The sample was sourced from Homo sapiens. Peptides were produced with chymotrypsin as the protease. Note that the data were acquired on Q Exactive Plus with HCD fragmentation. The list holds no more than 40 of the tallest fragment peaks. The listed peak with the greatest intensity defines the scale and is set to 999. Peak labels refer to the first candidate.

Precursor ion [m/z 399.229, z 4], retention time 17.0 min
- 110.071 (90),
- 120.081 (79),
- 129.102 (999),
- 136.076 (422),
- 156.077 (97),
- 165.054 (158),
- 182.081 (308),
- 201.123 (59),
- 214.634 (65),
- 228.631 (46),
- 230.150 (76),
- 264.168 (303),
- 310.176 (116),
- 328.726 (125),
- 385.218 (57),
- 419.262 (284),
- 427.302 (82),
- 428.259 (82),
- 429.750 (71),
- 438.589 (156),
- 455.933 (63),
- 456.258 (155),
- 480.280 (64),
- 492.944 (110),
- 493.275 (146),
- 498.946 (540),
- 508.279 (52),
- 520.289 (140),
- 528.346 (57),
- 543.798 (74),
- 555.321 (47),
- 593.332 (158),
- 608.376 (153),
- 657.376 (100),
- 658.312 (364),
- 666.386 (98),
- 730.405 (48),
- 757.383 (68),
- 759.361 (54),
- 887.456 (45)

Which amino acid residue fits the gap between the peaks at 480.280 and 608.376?
Peak-to-peak difference 128.096; matches lysine (K), residue mass 128.095.

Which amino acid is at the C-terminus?
Tyrosine (Y)

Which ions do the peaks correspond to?
| m/z | ion |
|---|---|
| 182.081 | y1 |
| 310.176 | y2 |
| 480.280 | y4 |
| 608.376 | y5 |
| 419.262 | y7(2+) |
| 520.289 | y9(2+) |
| 455.933 | y12(3+) |
| 498.946 | y13(3+) |
| 385.218 | b3 |
| 456.258 | b4 |
| 228.631 | b4(2+) |
| 555.321 | b5 |
| 757.383 | b7 |
| 593.332 | b11(2+) |
| 201.123 | a2 |
| 428.259 | a4 |
| 230.150 | int(TK) |
| 427.302 | int(KKAV) |
| 136.076 | immonium Y |

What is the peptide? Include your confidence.
#1 VERAVSDTKKAVKY	99%

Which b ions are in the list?
b3, b4, b5, b7 and b11.

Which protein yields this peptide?
Syntaxin-1A (STX1A, Q16623), residues 244 to 257; the same sequence is also encoded elsewhere (other genes: 1).